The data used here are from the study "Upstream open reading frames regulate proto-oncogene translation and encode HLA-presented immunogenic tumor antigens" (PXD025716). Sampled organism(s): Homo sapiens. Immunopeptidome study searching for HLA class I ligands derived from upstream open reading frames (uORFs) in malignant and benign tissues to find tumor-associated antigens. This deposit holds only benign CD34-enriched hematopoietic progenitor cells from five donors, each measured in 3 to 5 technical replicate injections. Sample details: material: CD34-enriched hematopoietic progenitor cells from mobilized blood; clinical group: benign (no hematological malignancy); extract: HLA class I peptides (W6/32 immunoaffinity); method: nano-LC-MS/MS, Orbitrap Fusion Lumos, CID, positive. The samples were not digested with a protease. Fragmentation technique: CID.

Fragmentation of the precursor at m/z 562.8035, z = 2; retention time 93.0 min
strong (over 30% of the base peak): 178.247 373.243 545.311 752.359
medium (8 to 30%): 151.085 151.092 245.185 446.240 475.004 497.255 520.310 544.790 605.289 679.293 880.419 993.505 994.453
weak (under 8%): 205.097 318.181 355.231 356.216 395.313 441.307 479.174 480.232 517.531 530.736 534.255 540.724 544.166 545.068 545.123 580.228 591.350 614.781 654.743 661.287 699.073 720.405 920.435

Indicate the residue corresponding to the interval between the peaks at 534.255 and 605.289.
With a residue mass of 71.037, alanine (A) matches the gap of 71.034.

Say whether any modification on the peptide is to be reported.
No, there is none to report.

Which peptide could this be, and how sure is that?
LYEQAFQLL (0.99)

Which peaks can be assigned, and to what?
752.359 b6
373.243 y3
880.419 b7
605.289 b5
993.505 b8
520.310 y4
245.185 y2
355.231 y3-H2O
534.255 b4
356.216 y3-NH3
591.350 y5
Likely co-fragmented peptide: SEDFTVQLW (2+, m/z 562.77): y1 205.097, y2 318.181, y3 446.240, b4 479.174, y4 545.311, b5 580.228, b6 679.293, b8 920.435